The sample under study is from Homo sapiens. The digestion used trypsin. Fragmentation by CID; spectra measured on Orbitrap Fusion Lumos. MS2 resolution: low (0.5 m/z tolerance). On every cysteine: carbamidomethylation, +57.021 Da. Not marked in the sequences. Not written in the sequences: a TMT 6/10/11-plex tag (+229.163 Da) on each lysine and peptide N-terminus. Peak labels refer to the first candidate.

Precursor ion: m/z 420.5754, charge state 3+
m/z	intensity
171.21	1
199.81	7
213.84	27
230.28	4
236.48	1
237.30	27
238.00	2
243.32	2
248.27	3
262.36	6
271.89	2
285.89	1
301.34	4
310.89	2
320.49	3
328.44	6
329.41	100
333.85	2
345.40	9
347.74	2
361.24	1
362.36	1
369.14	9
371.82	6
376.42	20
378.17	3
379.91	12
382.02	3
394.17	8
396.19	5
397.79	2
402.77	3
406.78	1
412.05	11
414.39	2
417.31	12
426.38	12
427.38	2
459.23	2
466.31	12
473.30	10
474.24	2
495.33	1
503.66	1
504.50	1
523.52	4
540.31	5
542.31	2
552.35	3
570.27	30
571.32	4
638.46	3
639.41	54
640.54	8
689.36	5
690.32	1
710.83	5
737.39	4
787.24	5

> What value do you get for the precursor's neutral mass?
Take the m/z, subtract 1.00728, multiply what remains by 3, and you get 1258.704 Da.

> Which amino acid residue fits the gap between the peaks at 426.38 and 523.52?
It works out to 97.14, which fits proline (P) (residue mass 97.05).

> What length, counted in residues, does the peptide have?
Residue count: 7.

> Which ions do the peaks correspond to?
  376.42 y(1) +K
  473.30 y(2) +P
  237.30 y(2)(2+)
  737.39 y(4) +PS(+79.97)
  466.31 y(6)(2+) +PP
  329.41 b(1) +V
  426.38 b(2) +P
  213.84 b(2)(2+)
  523.52 b(3) +P
  310.89 b(4)(2+) +P
  542.31 y(3)-H3PO4
  639.41 y(4)-H3PO4
  320.49 y(4)-H3PO4(2+)
  417.31 y(6)-H3PO4(2+)
  345.40 b(5)-H3PO4(2+)
  301.34 a(1)
  369.14 y(4)(2+) or y(5)-H3PO4(2+)
  394.17 b(6)-H3PO4(2+) or b(5)(2+)
  427.38 b(2)+i
  474.24 y(2)+i

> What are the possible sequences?
VPPPS(+79.97)PK
Estimated confidence: 99%

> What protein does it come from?
ATPase family AAA domain-containing protein 5 (ATAD5, Q96QE3), residues 1218 to 1224.

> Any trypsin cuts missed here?
No site was missed.

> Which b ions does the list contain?
b1, b2, b3 and b4.